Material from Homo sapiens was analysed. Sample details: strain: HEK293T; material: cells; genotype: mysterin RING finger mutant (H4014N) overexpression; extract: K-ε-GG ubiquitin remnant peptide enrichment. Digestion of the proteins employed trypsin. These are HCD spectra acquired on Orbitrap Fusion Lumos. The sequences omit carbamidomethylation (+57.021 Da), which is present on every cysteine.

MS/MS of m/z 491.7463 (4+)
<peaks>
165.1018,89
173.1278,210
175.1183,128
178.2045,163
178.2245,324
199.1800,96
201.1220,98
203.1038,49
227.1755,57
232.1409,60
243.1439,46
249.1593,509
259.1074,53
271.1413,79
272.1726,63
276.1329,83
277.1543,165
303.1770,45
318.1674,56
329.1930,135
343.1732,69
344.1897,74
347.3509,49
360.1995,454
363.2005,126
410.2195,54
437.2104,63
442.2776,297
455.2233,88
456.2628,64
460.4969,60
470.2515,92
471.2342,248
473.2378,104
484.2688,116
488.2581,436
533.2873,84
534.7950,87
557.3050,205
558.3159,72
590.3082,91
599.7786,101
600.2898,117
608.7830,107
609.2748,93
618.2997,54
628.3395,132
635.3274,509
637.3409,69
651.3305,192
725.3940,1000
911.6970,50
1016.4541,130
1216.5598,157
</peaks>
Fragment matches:
175.1183,y1 +R
303.1770,y2 +Q
360.1995,y3 +G
488.2581,y4 +Q
635.3274,y5 +F
318.1674,y5 2+
201.1220,b2 +TV
1216.5598,b10
608.7830,b10 2+
343.1732,y3-NH3
471.2342,y4-NH3
618.2997,y5-NH3
599.7786,b10-H2O 2+
173.1278,a2
Candidate: TVK(+114.04)HFSTEDGIFQGQR
Certainty: highly likely, 90%
Molecular formula: C85H130N26O28
Error: +0.7 ppm
Share of listed intensity explained: 33%
Backbone bonds with an ion: 7 of 15
Species: Homo sapiens